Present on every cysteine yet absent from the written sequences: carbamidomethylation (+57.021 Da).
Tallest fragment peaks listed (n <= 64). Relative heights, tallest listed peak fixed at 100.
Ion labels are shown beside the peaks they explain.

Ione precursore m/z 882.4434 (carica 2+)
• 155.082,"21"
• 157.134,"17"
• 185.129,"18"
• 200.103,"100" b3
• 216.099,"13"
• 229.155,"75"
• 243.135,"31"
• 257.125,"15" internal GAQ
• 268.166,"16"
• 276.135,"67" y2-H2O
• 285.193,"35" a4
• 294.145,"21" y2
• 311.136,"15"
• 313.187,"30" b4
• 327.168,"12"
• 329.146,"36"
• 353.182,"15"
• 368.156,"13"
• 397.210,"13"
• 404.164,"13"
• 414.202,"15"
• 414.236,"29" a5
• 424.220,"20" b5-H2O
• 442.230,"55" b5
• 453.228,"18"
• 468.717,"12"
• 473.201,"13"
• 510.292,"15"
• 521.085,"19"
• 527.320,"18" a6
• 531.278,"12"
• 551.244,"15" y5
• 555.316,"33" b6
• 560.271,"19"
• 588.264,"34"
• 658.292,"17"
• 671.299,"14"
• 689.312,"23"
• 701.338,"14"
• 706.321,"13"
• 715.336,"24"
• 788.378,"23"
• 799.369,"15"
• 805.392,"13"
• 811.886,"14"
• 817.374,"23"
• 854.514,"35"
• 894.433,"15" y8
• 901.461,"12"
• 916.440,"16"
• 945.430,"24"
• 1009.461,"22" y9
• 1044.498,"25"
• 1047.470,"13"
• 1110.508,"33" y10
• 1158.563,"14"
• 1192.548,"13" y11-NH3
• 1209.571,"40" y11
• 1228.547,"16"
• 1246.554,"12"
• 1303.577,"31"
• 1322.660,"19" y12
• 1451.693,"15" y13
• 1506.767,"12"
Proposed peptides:
* GAALEIVTDKSQEGAQF - 99%
Monoisotopic mass: 1762.8737 Da
Precursor mass error: -0.8 ppm
Explained intensity: 41%
Bonds covered: 9 of 16
Protein: Eukaryotic peptide chain release factor subunit 1 (erfa-1, O16520)
Species: Caenorhabditis elegans
Observed mass: 1762.872 Da

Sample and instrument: Biological source: Caenorhabditis elegans. For digestion, chymotrypsin was used.